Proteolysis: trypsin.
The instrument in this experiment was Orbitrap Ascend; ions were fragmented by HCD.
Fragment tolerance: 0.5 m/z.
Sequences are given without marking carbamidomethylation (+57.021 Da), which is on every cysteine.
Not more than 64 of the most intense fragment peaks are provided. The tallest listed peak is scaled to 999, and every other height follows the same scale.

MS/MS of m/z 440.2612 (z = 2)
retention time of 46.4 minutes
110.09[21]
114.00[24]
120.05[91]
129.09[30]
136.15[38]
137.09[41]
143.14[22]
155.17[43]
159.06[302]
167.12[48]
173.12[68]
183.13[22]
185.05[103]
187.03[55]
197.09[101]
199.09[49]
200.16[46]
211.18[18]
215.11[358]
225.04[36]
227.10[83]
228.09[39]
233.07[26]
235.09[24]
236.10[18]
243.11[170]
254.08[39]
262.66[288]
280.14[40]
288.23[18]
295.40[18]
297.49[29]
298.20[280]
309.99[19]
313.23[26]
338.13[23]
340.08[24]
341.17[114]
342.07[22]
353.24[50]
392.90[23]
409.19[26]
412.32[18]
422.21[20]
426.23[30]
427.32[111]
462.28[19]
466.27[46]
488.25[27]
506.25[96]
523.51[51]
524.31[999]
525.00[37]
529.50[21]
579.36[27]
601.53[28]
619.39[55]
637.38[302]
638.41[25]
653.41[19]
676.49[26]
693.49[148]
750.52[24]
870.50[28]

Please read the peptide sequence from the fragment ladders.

Given a precursor m/z of 440.2612 and a charge of 2+, the neutral mass equals 878.508 Da.

y ions, from the C-terminus, starting at water plus a proton (19.018):
y 185.05: +166.03 = a gap (residues unknown)
y 298.20: +113.15 = L/I
y 427.32: +129.12 = E
y 524.31: +96.99 = P
y 637.38: +113.07 = L/I
y 750.52: +113.14 = L/I
Going from the last y ion to the whole peptide (MH+): 129.00 = E

That gives ELLPEL[166.03 Da]; these steps do not settle the rest. Any L could be I.

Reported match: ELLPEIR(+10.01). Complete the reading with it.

166.03: R(+10.01), 166.109 by calculation
Calculated mass 878.510 Da; observed 878.508 Da.

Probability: 99%
Identified fragments: 167.12 = y1-H2O, 185.05 = y1, 215.11 = a2, 225.04 = b2-H2O, 243.11 = b2, 262.66 = y4^2, 280.14 = y2-H2O, 298.20 = y2, 338.13 = b3-H2O, 409.19 = y3-H2O, 427.32 = y3, 506.25 = y4-H2O, 524.31 = y4, 619.39 = y5-H2O, 637.38 = y5, 638.41 = y5 M+1, 750.52 = y6